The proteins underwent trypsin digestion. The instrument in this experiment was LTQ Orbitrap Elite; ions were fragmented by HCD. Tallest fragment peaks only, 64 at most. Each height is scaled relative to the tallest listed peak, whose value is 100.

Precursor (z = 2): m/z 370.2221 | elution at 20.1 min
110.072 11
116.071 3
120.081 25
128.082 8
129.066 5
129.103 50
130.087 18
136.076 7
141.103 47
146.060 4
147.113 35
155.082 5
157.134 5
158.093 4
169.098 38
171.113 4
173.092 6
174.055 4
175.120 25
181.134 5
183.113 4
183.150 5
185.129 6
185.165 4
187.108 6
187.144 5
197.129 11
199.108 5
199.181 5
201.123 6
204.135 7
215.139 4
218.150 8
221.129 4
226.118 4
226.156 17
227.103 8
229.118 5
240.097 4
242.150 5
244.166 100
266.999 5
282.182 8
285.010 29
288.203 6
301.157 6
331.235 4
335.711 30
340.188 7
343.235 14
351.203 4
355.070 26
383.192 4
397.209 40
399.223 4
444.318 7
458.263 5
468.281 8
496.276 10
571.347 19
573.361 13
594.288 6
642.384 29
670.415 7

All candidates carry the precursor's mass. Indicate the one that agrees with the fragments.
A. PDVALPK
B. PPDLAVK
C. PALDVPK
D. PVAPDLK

Candidate C: PALDVPK.

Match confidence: 99%
Annotated peaks: 244.166 y2; 129.103 y1-H2O; 141.103 a2; 397.209 b4; 169.098 b2; 147.113 y1; 642.384 y6; 571.347 y5; 130.087 y1-NH3; 226.156 y2-H2O; 343.235 y3; 197.129 internal VP; 496.276 b5; 468.281 a5; 282.182 b3; 185.129 internal AL; 201.123 internal LD-CO; 458.263 y4; 229.118 internal LD; 157.134 internal AL-CO; 399.223 internal ALDV